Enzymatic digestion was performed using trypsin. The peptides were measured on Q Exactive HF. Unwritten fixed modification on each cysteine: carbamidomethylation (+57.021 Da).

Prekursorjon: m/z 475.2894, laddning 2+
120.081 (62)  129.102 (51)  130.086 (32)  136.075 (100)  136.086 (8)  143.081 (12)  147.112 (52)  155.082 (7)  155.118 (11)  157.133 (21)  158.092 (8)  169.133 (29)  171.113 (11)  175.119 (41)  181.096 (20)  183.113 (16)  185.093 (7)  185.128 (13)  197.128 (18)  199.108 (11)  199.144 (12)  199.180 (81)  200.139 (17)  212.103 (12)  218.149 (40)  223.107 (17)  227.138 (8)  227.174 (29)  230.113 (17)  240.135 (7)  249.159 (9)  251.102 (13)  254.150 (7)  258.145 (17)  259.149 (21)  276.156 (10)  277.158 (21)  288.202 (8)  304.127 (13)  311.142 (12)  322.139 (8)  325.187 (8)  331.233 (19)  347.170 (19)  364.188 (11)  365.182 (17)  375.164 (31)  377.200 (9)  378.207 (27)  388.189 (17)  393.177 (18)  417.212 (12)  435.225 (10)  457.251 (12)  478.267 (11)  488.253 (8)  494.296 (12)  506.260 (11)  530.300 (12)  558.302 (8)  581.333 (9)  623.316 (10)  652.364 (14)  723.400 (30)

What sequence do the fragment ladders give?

A neutral mass of 948.564 Da follows from the precursor at m/z 475.2894 with charge 2+.

The y series goes from the C-terminus, and its starting value is water plus a proton (19.018):
y1 147.112: +128.094 = K
y2 218.149: +71.037 = A
y3 331.233: +113.084 = L/I
y4 494.296: +163.063 = Y
y5 581.333: +87.037 = S
y6 652.364: +71.031 = A
y7 723.400: +71.036 = A
Intact peptide (MH+) less the final y ion: 226.17 = tentatively L/I + L/I

From these steps alone: [226.17]AASYLAK. L = Leu or Ile.

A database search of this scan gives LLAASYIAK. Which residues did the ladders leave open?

The gap of 226.17 is LL, calculated 226.168.
The peptide's calculated mass is 948.564 Da.

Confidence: 95%
Matched peaks: y1-H2O 129.102 | y1-NH3 130.086 | Y immonium 136.075 | y1 147.112 | a2 199.180 | y2-H2O 200.139 | internal AAS-H2O 212.103 | y2 218.149 | b2 227.174 | internal AAS 230.113 | internal ASY-H2O 304.127 | internal ASY 322.139 | y3 331.233 | internal SYI 364.188 | internal AASY 393.177 | internal ASYI 435.225 | y4 494.296 | y5 581.333 | y6 652.364 | y7 723.400